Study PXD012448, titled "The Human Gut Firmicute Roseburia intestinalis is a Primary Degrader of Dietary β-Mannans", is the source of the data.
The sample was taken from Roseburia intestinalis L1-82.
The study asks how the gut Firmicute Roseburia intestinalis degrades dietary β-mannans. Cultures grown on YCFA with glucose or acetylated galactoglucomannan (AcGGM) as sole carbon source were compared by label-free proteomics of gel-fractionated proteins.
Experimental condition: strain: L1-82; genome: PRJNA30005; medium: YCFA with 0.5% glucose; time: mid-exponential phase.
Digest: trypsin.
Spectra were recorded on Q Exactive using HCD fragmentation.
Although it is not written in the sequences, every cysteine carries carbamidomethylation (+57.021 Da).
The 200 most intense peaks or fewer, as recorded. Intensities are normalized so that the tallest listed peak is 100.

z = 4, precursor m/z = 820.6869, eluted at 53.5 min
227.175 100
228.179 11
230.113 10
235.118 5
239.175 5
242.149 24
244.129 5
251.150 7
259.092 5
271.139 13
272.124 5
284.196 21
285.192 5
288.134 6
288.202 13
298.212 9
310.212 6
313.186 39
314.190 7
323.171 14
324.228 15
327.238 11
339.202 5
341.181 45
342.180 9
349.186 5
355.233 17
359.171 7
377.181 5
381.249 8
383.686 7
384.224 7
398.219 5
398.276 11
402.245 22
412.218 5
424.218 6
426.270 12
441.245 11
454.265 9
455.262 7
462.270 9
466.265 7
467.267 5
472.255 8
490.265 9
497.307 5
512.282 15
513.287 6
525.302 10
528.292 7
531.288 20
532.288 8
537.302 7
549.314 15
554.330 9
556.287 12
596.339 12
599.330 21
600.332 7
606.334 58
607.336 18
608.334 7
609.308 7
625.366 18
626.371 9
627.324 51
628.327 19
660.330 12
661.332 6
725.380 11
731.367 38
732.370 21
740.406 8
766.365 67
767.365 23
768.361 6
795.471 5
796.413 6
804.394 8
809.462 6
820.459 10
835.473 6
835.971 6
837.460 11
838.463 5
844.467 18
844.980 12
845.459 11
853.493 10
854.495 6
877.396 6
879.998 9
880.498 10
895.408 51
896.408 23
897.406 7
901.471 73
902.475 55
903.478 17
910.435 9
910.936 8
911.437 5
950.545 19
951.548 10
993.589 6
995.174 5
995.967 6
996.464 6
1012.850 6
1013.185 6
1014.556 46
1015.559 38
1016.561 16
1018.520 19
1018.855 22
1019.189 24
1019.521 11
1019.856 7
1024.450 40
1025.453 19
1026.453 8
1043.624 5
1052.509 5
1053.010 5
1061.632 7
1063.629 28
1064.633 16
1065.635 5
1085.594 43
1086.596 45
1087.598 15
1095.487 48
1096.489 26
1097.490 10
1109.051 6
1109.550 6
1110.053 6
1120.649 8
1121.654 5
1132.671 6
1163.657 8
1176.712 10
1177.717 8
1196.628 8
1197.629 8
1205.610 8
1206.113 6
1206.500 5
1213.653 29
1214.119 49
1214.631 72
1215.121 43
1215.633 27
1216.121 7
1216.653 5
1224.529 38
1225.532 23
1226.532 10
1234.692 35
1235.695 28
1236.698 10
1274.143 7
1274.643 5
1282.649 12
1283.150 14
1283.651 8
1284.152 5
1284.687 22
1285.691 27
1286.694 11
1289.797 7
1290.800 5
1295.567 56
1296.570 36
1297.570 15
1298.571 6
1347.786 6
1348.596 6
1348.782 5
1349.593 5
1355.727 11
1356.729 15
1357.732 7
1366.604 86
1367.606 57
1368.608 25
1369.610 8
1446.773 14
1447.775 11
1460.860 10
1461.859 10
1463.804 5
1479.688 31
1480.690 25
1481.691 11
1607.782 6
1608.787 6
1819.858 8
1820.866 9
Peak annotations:
y2 288.202
y3 402.245
y4 549.314
y5 606.334
y6 766.365
y6^2 383.686
y7 895.408
y8 1024.450
y9 1095.487
y10 1224.529
y11 1295.567
y12 1366.604
y13 1479.688
y14 1607.782
y14^2 804.394
y16 1819.858
y16^2 910.435
y18^2 995.967
y19^2 1052.509
y20^2 1109.051
y22^2 1214.119
y23^2 1282.649
y28^3 1018.520
b2 227.175
b3 298.212
b4 355.233
b8 853.493
b9 950.545
b10 1063.629
b11 1176.712
b12 1289.797
b14 1460.860
y7-H2O 877.396
y12-H2O 1348.596
y22-NH3^2 1205.610
y23-NH3^2 1274.143
a4 327.238
int AGT 230.113
int HP 235.118
int LAG 242.149
int DK 244.129
int LH 251.150
int EE 259.092
int AAE 272.124
int PIL 324.228
int PDK 341.181
int AGTF 377.181
int FLH 398.219
int PDKI 454.265
int PDKIA 525.302
int PDKIAA 596.339
b2 M+1 228.179
y5 M+1 607.336
y6 M+1 767.365
y6 M+2 768.361
b8 M+1 854.495
y7 M+1 896.408
y7 M+2 897.406
y16^2 M+1 910.936
y16^2 M+2 911.437
b9 M+1 951.548
y18^2 M+1 996.464
y28^3 M+1 1018.855
y28^3 M+2 1019.189
y28^3 M+3 1019.521
y8 M+1 1025.453
y8 M+2 1026.453
y19^2 M+1 1053.010
b10 M+1 1064.633
b10 M+2 1065.635
y9 M+1 1096.489
y9 M+2 1097.490
y20^2 M+1 1109.550
y20^2 M+2 1110.053
b11 M+1 1177.717
y22-NH3^2 M+1 1206.113
y22^2 M+1 1214.631
y10 M+1 1225.532
y10 M+2 1226.532
y23-NH3^2 M+1 1274.643
y23^2 M+1 1283.150
y23^2 M+2 1283.651
y23^2 M+3 1284.152
b12 M+1 1290.800
y11 M+1 1296.570
y11 M+2 1297.570
y11 M+3 1298.571
y12-H2O M+1 1349.593
y12 M+1 1367.606
y12 M+2 1368.608
y12 M+3 1369.610
b14 M+1 1461.859
y13 M+1 1480.690
y13 M+2 1481.691
y14 M+1 1608.787
y16 M+1 1820.866
Sequence: LLAGTFLHPILIGNPDKIAAEAEECGFNIR, very strong, 99%
PTMs: only the fixed ones
Calculated mass: 3278.7122 Da
Precursor error: +1.9 ppm
Matched intensity: 54%
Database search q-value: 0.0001
Source protein: Phosphate acetyltransferase (pta, C7GFE6)
Residues: 54-83
Probably mixed in: IGIAAQALGIAEGALDR (2+, m/z 819.97): b3 284.196, b5 426.270, y5 531.288, b6 554.330, b7 625.366, y6 660.330, y7 731.367, b9 795.471, y9 901.471, y10 1014.556, y11 1085.594, y12 1213.653, b14 1236.698, y13 1284.687, y14 1355.727